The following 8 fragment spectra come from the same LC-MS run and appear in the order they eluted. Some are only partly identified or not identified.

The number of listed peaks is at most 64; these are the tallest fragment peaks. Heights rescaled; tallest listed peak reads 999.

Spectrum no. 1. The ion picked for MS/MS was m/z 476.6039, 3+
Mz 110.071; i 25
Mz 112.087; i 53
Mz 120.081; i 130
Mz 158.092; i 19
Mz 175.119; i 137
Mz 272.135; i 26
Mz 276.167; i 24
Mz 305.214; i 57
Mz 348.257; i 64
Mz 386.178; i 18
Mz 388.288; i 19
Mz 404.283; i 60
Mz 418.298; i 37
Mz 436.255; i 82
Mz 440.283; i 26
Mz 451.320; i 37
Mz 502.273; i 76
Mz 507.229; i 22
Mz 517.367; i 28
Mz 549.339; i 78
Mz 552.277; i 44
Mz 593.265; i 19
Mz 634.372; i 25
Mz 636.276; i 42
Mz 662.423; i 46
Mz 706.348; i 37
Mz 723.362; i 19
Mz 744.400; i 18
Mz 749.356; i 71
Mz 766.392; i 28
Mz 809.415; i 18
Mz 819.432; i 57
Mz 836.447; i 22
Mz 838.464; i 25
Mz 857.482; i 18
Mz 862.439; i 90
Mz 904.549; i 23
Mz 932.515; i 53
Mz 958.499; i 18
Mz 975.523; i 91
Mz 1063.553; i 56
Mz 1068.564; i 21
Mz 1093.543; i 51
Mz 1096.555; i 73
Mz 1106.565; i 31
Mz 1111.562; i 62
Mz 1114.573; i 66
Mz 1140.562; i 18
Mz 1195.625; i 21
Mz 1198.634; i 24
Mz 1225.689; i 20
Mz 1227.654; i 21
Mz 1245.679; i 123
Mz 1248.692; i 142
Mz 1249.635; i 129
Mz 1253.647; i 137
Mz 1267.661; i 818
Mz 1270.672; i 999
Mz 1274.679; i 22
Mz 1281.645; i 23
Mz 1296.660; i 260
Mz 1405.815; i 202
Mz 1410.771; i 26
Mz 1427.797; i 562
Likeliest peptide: (tmtpro)-MILLEVNNR, carrying a sodium ion in place of a proton (+21.982 Da) at an undetermined site
Posterior probability: 0.40
Other candidates: none close
Peaks accounted for: imm. R-17 (112.09), y1-17 (158.09), y1 (175.12), y2-17 (272.14), cleaved tag (305.21), y3-17 (386.18), b1 (436.26), y4 (502.27), b2 (549.34), y5-17 (636.28), b3 (662.42), y6-17 (749.36), y7-17 (862.44), y8-17 (975.52), prec (1427.80)

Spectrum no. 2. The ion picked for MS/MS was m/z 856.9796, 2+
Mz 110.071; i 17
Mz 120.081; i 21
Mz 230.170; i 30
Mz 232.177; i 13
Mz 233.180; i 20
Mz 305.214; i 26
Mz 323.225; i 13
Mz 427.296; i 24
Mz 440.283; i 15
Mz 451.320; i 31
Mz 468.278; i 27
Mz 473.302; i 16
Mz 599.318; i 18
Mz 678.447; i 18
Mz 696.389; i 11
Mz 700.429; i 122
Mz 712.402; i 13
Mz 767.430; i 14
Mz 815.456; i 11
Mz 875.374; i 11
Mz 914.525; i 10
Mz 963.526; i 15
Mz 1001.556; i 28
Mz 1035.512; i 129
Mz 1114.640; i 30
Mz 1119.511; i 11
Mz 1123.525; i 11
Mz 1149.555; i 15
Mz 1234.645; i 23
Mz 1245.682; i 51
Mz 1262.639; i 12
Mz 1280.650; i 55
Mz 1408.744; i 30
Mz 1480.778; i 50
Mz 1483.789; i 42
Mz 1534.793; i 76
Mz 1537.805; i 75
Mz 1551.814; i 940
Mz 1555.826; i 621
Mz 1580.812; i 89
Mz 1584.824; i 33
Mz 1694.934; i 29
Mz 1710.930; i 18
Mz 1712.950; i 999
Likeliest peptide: (tmtpro)-YMLSVDNLK(tmtpro) + a sodium ion in place of a proton (+21.982 Da) (site open)
Posterior probability: 0.40
Other candidates: none close
Peaks accounted for: cleaved tag (305.21), a1 (440.28), y1 (451.32), b1 (468.28), b2 (599.32), y3 (678.45), b3 (712.40), y4 (815.46), y5 (914.53), y6 (1001.56), b6 (1035.51), y7 (1114.64), b7 (1149.56), a8 (1234.65), y8 (1245.68), b8 (1262.64), prec (1712.95)

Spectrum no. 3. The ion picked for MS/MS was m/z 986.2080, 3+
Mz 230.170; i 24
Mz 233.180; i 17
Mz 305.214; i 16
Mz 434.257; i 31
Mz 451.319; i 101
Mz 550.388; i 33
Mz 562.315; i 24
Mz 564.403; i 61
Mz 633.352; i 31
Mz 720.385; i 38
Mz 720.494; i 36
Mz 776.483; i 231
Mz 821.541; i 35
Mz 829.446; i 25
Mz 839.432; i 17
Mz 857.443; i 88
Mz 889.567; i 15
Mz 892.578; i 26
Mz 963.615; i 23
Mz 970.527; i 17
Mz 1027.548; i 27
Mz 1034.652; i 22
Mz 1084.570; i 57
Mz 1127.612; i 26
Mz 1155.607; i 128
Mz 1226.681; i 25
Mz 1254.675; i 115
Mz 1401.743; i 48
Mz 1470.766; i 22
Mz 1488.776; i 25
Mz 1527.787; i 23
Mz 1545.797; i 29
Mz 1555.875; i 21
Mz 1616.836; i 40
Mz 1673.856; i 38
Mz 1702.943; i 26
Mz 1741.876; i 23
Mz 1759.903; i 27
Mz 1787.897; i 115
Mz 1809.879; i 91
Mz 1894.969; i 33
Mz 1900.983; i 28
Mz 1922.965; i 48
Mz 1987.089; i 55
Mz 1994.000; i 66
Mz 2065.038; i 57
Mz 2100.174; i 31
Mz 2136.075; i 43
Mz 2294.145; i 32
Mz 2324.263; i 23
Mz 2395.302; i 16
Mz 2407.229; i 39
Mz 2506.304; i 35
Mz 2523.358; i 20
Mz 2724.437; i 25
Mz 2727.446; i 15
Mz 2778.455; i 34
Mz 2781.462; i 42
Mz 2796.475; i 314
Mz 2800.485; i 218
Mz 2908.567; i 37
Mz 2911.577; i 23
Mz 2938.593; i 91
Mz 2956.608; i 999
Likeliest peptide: not identified

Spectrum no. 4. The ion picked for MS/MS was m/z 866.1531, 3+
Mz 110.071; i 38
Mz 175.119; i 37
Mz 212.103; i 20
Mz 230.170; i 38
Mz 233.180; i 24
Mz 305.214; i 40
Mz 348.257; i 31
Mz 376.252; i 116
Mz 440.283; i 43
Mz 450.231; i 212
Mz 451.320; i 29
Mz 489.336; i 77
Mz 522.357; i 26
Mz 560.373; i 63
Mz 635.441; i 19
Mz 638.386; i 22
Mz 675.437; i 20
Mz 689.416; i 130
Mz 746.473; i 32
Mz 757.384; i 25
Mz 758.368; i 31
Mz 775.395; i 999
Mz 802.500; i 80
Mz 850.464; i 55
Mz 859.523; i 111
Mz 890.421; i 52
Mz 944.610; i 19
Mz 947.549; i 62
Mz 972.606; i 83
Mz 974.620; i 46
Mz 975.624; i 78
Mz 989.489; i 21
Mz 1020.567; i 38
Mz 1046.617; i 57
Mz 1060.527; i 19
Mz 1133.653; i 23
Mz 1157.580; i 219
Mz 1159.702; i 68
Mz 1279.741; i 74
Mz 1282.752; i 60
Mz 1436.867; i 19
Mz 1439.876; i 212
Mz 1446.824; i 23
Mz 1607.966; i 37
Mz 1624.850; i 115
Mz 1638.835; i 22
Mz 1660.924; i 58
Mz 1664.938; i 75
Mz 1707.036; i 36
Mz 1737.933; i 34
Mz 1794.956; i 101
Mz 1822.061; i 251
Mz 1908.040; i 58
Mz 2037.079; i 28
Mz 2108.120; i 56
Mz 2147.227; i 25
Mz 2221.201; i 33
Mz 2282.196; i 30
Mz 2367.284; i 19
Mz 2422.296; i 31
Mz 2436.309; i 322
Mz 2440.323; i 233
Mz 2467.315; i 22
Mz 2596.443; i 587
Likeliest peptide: no peptide assigned

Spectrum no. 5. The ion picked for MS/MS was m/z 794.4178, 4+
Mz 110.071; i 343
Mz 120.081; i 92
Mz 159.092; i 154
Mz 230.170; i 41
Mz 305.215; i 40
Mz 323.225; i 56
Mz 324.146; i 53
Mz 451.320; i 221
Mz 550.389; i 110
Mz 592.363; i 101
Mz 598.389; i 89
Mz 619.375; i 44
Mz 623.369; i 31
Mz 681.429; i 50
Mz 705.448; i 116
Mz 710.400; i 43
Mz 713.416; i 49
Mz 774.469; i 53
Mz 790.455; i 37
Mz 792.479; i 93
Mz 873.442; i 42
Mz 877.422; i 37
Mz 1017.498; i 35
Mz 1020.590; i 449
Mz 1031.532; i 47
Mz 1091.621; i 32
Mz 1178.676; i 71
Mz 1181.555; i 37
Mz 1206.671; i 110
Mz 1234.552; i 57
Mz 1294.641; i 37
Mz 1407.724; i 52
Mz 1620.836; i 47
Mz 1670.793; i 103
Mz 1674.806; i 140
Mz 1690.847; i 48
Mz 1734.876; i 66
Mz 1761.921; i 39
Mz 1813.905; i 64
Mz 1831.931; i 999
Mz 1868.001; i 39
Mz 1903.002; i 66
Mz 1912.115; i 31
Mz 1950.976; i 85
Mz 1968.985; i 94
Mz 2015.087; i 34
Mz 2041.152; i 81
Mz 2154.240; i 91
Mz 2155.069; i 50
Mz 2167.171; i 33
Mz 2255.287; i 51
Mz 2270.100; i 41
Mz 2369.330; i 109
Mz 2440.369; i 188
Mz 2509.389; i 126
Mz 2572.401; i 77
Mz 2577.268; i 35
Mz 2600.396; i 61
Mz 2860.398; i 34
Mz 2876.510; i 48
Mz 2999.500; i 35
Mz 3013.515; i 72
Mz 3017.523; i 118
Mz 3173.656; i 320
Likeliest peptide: unknown

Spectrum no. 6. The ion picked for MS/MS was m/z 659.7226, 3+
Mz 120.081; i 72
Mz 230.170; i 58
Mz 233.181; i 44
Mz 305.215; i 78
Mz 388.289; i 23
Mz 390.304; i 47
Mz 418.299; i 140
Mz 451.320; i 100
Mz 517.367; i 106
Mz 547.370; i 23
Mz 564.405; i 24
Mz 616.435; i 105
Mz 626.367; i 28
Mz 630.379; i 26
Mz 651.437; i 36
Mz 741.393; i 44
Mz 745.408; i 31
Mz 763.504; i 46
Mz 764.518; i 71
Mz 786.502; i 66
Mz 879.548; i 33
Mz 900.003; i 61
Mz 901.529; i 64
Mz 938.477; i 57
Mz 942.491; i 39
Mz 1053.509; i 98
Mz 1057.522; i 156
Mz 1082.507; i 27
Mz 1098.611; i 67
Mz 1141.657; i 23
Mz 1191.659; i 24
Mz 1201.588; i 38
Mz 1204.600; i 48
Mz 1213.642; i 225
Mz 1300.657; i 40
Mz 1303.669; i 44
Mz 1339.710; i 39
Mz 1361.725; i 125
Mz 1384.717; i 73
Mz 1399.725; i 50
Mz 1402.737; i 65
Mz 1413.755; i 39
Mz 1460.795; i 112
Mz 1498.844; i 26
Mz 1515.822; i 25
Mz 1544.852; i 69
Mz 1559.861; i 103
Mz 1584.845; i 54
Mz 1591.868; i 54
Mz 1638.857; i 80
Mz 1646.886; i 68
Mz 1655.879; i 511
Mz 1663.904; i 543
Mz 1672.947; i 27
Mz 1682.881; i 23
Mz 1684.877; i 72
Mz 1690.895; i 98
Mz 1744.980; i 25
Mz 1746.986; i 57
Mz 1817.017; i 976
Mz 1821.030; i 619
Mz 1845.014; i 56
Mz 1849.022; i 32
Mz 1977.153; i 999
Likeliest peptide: (tmtpro)-LVVFPTDDISLK(tmtpro), carrying a sodium ion in place of a proton (+21.982 Da) at an undetermined site
Posterior probability: 0.90
Other candidates: none close
Species: Rattus norvegicus
Peaks accounted for: imm. F (120.08), cleaved tag (305.22), a1 (390.30), b1 (418.30), y1 (451.32), b2 (517.37), y2 (564.41), b3 (616.44), y3 (651.44), b4 (763.50), y4 (764.52), y5 (879.55), b7 (1098.61), b8 (1213.64), y9 (1361.73), b10 (1413.76), y10 (1460.80), y11 (1559.86), prec (1977.15)

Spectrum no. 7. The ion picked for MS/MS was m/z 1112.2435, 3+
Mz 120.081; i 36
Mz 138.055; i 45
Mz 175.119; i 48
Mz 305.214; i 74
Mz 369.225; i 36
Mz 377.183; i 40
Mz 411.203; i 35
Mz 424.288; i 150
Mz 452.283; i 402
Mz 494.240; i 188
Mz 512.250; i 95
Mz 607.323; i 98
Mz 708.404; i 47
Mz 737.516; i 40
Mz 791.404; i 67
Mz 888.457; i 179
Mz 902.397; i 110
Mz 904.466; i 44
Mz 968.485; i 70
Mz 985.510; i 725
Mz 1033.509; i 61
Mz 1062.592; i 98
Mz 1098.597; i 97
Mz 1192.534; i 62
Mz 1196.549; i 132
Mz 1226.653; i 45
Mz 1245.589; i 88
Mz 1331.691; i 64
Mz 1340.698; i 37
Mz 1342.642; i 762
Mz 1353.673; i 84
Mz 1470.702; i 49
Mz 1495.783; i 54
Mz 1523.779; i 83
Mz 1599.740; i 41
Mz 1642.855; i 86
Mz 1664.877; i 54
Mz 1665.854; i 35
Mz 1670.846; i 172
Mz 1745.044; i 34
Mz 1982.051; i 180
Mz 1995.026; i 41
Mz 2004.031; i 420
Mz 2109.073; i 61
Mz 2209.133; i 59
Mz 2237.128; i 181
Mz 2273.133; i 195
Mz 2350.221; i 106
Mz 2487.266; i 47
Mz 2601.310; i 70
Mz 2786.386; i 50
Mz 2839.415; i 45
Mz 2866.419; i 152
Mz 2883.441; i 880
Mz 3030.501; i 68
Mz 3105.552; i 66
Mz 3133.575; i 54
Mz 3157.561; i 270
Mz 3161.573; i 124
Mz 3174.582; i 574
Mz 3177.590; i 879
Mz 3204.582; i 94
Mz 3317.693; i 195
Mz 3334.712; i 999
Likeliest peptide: (tmtpro)-FPGQNTLPGDGLFPLNNQLPPPSSTFPR + a sodium ion in place of a proton (+21.982 Da) (site open)
Posterior probability: 0.90
Other candidates: none close
Species: Rattus norvegicus
Peaks accounted for: imm. F (120.08), y1 (175.12), cleaved tag (305.21), a1 (424.29), b1 (452.28), y5 (607.32), y7 (791.40), y8 (888.46), y9-17 (968.49), y9 (985.51), b7 (1062.59), y10 (1098.60), y11 (1226.65), y12 (1340.70), b10 (1353.67), a12 (1495.78), b12 (1523.78), a13 (1642.86), y15 (1664.88), b13 (1670.85), y18 (1982.05), b16 (1995.03), b17 (2109.07), a18 (2209.13), b18 (2237.13), y21 (2273.13), b19 (2350.22), y23 (2487.27), y24 (2601.31), y26 (2786.39), y27-17 (2866.42), y27 (2883.44), prec (3334.71)

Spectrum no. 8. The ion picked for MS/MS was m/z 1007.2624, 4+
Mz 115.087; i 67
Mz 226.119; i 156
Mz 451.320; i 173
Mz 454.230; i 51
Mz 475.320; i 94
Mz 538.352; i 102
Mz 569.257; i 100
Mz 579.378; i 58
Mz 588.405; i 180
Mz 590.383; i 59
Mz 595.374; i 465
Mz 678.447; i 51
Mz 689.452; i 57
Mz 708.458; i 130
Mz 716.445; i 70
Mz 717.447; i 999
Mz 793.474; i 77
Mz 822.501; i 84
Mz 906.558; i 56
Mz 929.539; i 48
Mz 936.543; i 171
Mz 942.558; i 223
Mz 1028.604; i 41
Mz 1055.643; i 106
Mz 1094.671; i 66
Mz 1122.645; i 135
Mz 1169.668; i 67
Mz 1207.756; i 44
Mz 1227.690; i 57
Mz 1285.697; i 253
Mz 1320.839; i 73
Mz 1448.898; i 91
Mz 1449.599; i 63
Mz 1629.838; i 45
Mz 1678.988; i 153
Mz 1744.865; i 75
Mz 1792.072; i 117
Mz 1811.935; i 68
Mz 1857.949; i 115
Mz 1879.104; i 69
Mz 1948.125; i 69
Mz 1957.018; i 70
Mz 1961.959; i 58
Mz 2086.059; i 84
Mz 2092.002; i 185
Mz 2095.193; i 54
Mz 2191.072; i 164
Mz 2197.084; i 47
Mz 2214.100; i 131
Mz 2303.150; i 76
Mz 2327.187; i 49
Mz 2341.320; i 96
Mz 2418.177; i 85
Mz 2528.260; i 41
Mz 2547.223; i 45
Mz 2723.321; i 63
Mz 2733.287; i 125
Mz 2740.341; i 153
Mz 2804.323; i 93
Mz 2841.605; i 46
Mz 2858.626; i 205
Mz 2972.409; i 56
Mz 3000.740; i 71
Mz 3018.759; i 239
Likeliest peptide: (tmtpro)-GLLEPQIDDPDSNLEEVIDEADAVSVNNLGSK(tmtpro), carrying a sodium ion in place of a proton (+21.982 Da) at an undetermined site
Posterior probability: 0.90
Other candidates: none close
Species: Rattus norvegicus
Peaks accounted for: internal PQ (226.12), y1 (451.32), internal PQID (454.23), b2 (475.32), y2 (538.35), internal PQIDD (569.26), b3 (588.41), y3 (595.37), a4 (689.45), y4 (708.46), b4 (717.45), y5 (822.50), y6 (936.54), b6 (942.56), b7 (1055.64), y8 (1122.65), b9 (1285.70), y13 (1629.84), y14 (1744.87), b14 (1811.94), y15 (1857.95), y16 (1957.02), y17 (2086.06), y18-18 (2197.08), y23-18 (2723.32)

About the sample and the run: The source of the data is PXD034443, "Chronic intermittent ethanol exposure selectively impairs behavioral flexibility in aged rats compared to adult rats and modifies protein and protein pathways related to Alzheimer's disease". Species sampled: Rattus norvegicus. Sample conditions: material: hippocampus; time: aged (70 weeks old at start); tmt mix: ethanol gavage and water gavage rats; fraction: 13. Proteolysis was carried out with trypsin. Acquisition instrument: Q Exactive HF.